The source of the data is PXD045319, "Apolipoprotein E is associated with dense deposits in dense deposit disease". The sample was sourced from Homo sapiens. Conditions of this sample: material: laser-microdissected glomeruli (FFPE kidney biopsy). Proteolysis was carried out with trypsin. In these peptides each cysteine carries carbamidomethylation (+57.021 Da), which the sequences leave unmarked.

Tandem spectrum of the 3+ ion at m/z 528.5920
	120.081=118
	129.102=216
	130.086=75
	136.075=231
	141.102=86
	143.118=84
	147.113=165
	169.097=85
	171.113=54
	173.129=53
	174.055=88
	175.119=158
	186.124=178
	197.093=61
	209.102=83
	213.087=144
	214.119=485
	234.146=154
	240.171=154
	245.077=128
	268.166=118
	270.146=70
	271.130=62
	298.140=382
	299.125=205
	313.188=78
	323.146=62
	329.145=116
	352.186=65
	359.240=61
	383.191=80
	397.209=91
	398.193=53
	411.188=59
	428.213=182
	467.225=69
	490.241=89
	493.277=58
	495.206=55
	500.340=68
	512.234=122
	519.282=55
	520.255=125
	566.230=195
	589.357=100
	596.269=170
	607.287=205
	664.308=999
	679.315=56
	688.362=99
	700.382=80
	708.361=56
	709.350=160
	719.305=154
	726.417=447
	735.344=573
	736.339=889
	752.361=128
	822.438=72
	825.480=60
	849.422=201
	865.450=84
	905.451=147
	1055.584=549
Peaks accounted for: none
Potential peptides: no peptide assigned
Neutral mass: 1582.754 Da